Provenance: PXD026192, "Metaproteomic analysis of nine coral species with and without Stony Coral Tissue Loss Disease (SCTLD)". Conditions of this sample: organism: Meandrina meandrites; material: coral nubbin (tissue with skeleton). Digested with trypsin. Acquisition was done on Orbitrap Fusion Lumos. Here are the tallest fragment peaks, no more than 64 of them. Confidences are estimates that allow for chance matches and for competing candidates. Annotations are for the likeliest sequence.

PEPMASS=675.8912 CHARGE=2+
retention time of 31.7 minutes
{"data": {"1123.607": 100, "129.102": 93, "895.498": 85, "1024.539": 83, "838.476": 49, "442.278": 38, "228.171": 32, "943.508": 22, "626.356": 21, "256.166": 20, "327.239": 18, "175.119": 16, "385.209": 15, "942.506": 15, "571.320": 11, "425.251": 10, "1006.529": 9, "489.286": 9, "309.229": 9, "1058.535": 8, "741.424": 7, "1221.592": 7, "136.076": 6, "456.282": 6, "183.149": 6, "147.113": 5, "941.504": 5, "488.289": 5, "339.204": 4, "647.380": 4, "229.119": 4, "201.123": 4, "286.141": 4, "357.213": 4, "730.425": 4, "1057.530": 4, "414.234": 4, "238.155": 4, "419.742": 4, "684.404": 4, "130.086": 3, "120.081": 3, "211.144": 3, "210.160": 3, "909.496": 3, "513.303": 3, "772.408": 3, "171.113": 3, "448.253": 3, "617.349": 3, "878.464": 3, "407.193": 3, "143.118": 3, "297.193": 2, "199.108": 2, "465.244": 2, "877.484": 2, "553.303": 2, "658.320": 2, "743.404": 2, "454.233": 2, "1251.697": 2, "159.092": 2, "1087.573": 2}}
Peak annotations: none
Assignment: not identified
Neutral mass: 1349.768 Da